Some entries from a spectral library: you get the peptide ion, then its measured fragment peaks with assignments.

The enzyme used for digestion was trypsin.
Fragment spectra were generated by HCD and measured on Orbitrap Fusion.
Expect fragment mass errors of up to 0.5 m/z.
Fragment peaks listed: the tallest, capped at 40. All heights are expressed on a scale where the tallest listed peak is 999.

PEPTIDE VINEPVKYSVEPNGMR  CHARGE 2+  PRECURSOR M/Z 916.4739
129.00(363)
175.20(229) (y1)
185.20(427) (a2)
213.26(249) (b2)
244.09(267)
325.26(308)
327.26(349) (b3)
343.20(180)
429.24(440)
430.21(216)
574.18(510) (y5)
624.61(292)
625.85(206)
656.60(647)
657.49(833)
688.74(448) (y12²⁺)
689.52(260)
703.35(233) (y6)
723.31(208)
731.21(231)
748.80(201)
771.00(331)
785.33(193) (y7-NH3)
802.11(280) (y7)
803.17(327)
810.32(316) (y14²⁺)
872.61(417)
889.32(680) (y8)
898.50(341)
907.06(208)
907.79(238)
943.53(253) (b8)
1052.50(677) (y9)
1053.52(295) (y9+i)
1126.47(167)
1180.49(388) (y10)
1181.50(194) (y10+i)
1255.96(190)
1376.63(999) (y12)
1377.60(442) (y12+i)
Assignment confidence: high